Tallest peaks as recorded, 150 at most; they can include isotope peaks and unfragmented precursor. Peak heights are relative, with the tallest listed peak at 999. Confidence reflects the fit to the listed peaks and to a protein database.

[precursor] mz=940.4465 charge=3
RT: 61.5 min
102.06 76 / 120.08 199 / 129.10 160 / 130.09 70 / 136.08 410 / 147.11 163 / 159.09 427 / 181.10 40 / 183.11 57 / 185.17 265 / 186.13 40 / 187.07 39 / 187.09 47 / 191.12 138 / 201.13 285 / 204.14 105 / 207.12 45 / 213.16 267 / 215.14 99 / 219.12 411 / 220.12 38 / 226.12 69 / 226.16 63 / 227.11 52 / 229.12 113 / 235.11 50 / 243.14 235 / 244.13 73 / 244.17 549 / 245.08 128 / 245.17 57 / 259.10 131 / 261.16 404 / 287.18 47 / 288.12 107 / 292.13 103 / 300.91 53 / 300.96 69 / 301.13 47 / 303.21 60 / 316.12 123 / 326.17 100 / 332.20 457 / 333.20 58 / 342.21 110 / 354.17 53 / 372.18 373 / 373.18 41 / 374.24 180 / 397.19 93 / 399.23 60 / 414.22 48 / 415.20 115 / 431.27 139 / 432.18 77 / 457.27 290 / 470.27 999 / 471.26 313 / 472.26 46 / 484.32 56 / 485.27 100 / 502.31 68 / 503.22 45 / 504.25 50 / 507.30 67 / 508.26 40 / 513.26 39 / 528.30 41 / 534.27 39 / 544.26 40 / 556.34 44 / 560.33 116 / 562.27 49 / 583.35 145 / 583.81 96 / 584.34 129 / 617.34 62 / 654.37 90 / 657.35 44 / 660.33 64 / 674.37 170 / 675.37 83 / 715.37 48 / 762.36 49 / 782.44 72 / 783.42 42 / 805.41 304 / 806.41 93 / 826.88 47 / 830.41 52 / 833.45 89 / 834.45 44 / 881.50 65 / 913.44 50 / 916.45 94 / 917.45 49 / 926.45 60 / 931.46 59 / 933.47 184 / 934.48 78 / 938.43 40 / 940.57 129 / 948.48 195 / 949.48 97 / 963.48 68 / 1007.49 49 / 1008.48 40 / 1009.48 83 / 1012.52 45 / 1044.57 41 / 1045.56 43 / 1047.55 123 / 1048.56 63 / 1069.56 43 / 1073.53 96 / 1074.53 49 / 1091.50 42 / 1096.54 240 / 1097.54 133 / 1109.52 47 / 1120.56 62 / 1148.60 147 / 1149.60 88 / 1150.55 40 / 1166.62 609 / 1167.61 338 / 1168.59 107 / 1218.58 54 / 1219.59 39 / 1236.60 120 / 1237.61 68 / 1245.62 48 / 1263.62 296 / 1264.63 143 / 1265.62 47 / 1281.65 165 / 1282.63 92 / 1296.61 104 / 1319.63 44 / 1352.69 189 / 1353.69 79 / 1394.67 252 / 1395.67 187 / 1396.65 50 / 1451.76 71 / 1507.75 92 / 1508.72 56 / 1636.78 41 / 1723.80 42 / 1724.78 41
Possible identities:
* EVWFLNHFYTADEAYQMNWINK (0.99)
Modified residues: none
Monoisotopic mass: 2818.2850 Da
Mass error: +11.6 ppm
Share of listed intensity explained: 31%
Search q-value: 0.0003
Fragment assignments:
102.06  a1+
120.08  imm F
129.10  y1-H2O+
130.09  y1-NH3+
136.08  imm Y
147.11  y1+
159.09  imm W
201.13  a2+
229.12  b2+
244.13  y2-NH3+
261.16  y2+
288.12  internal TAD
316.12  internal ADE
374.24  y3+
397.19  b3-H2O+
414.22  internal NWI
415.20  b3+
432.18  internal MNW
544.26  b4-H2O+
560.33  y4+
562.27  b4+
657.35  b5-H2O+
660.33  b10-H2O++
674.37  y5+
762.36  b12++
805.41  y6+
806.41  y6+ isotope
826.88  b13++
916.45  y7-NH3+
917.45  y7-NH3+ isotope
933.47  y7+
934.48  y7+ isotope
938.43  y15-H2O++
1073.53  b8+
1074.53  b8+ isotope
1096.54  y8+
1097.54  y8+ isotope
1150.55  y9-NH3+
1218.58  b9-H2O+
1219.59  b9-H2O+ isotope
1236.60  b9+
1237.61  b9+ isotope
1296.61  y10+
1319.63  b10-H2O+
1723.80  b14+
1724.78  b14+ isotope

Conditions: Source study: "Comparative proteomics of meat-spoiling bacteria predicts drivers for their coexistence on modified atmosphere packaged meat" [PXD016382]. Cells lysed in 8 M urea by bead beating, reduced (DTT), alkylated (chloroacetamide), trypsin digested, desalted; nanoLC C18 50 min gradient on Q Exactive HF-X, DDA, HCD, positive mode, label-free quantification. Sample details: material: bacterial cells; medium: meat simulation medium; time: exponential growth phase. Cleavage enzyme: trypsin. The fragmentation method was HCD, and the measurements were made on Q Exactive HF-X.